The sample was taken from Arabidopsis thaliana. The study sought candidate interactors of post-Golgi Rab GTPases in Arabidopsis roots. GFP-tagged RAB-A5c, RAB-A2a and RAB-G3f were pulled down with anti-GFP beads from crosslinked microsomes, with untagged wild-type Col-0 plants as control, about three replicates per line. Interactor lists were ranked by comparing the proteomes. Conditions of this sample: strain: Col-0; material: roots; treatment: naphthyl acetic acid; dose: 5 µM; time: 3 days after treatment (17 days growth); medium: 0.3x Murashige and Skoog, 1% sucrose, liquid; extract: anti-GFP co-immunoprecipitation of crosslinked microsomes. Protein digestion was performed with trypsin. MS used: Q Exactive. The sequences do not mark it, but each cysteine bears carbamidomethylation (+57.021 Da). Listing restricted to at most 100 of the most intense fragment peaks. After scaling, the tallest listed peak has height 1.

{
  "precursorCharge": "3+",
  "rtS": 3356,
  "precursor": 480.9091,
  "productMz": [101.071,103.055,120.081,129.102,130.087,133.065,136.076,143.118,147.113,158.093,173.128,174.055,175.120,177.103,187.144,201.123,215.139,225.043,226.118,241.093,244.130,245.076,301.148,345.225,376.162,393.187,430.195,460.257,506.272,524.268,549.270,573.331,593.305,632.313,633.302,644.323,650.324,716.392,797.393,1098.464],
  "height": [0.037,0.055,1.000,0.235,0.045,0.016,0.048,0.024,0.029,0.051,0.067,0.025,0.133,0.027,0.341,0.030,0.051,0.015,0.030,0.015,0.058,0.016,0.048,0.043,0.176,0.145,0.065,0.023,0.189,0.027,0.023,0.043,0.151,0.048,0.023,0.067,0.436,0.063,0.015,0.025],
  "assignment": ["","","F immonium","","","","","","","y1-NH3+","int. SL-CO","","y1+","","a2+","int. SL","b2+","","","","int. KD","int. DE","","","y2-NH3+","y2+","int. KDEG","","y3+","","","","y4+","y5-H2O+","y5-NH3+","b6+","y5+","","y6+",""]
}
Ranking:
1. TIKDEGFGSLW(diox)R (90%)
Mods: dioxidation on W11; Elemental formula: C64H97N17O21; Monoisotopic mass: 1439.7045 Da; Intensity explained: 77%; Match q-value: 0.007